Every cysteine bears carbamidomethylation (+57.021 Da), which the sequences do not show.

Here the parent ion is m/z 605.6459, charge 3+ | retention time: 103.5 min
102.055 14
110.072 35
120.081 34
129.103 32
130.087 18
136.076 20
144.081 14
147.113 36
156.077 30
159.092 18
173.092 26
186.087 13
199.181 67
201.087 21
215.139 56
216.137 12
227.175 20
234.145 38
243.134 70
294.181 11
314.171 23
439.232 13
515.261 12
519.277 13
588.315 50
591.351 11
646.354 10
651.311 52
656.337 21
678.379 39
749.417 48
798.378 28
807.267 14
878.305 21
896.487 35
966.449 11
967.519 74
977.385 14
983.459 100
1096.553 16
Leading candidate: NKIFINNEWHDAVSK
P(correct): 60%
Runners-up: NKLFINNEWHDAVSK [25%]; anything else [15%]
Measured neutral mass: 1813.916 Da
What each peak is, assuming the first: {"y2": 234.145, "y1": 147.113, "Imm-H": 110.072, "Imm-F": 120.081, "y1-H2O": 129.103, "y6": 656.337, "Imm-W": 159.092, "y1-NH3": 130.087, "Imm-E": 102.055, "y5": 519.277, "y2-H2O": 216.137}

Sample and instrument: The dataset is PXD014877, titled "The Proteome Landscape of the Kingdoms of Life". Conditions of this sample: organism: Gallus gallus; fraction: high-pH fraction 7. Protease: trypsin. Measured on Q Exactive (HCD).